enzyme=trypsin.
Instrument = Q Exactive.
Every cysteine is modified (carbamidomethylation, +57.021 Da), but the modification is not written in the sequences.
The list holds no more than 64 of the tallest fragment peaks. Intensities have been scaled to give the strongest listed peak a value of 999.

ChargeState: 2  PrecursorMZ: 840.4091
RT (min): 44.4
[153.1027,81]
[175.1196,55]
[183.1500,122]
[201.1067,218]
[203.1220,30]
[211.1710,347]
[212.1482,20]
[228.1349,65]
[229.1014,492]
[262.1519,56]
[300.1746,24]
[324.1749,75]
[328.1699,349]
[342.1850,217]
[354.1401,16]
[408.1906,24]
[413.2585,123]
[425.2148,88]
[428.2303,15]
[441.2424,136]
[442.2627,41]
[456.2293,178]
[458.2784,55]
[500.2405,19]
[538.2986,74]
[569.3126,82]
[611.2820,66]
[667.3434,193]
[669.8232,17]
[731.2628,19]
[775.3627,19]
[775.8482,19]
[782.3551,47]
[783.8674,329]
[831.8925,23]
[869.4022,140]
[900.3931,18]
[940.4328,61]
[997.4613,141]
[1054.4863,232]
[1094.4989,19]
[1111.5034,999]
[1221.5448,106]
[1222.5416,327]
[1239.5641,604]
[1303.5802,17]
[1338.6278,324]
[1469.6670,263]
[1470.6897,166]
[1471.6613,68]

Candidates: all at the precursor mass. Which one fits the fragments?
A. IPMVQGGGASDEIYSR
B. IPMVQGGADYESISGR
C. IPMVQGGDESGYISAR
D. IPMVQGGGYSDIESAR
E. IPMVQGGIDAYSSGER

Option A.

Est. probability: 99%
Annotation: 1111.5034: y11+, 1239.5641: y12+, 229.1014: internal-PM, 328.1699: internal-PMV, 783.8674: y15++, 1222.5416: y12-NH3+, 1338.6278: y13+, 1469.6670: y14+, 1054.4863: y10+, 201.1067: internal-PM-CO, 342.1850: b3+, 667.3434: y5+, 456.2293: internal-PMVQ, 997.4613: y9+, 869.4022: y7+, 183.1500: a2+, 1221.5448: y12-H2O+, 425.2148: y3+, 569.3126: b5+, 324.1749: b3-H2O+, 538.2986: y4+, 611.2820: y12-H2O++, 228.1349: internal-VQ, 940.4328: y8+, 262.1519: y2+, 175.1196: y1+, 408.1906: y3-NH3+, 831.8925: p-NH3++, 669.8232: y13++